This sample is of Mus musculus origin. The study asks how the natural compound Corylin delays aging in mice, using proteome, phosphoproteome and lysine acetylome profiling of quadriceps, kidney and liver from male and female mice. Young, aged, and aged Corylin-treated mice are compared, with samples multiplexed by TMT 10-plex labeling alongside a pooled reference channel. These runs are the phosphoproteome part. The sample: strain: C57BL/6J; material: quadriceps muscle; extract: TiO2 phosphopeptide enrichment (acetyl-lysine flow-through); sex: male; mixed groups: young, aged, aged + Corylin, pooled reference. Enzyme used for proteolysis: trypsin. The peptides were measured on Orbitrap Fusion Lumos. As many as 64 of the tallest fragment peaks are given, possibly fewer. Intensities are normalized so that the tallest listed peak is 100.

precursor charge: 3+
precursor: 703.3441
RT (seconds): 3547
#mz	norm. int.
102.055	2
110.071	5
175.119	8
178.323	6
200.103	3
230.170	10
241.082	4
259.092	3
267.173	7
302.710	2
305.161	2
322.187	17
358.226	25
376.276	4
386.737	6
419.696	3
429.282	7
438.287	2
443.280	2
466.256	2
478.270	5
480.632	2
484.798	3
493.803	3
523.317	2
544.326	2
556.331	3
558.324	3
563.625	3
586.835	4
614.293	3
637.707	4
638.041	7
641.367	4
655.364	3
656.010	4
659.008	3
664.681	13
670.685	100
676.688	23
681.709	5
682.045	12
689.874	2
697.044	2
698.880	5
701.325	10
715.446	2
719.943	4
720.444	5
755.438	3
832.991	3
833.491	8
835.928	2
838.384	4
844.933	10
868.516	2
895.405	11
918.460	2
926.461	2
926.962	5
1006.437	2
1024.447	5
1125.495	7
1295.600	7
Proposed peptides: {"[+229.1629]-FRVT[+79.9663]GLTEGHSYEFR": "secure, 99%"}
Theoretical neutral mass: 2107.0091 Da; Mass error: +0.7 ppm; Intensity explained: 62%; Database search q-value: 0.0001; Species: Mus musculus; Precursor neutral mass: 2107.010 Da; Residues whose order the peaks leave open: F1-R2, V3-T4, G5-L6, Y12-E13
Fragment ions:
102.06	immonium E
110.07	immonium H
175.12	y1
230.17	whole tag
267.17	b2 2+
305.16	y2-NH3
322.19	y2
358.23	b4-H3PO4 2+
386.74	b5-H3PO4 2+
419.70	y6 2+
443.28	b6-H3PO4 2+
493.80	b7-H3PO4 2+
558.32	b8-H3PO4 2+
586.84	b9-H3PO4 2+
614.29	y4
655.36	b10-H3PO4 2+
670.69	parent-H3PO4 3+
698.88	b11-H3PO4 2+
701.33	y5
715.45	b4-H3PO4
838.38	y6
844.93	b13-H3PO4 2+
895.41	y7
918.46	b14-H3PO4 2+
1006.44	y8-H2O
1024.45	y8
1125.50	y9
1295.60	y11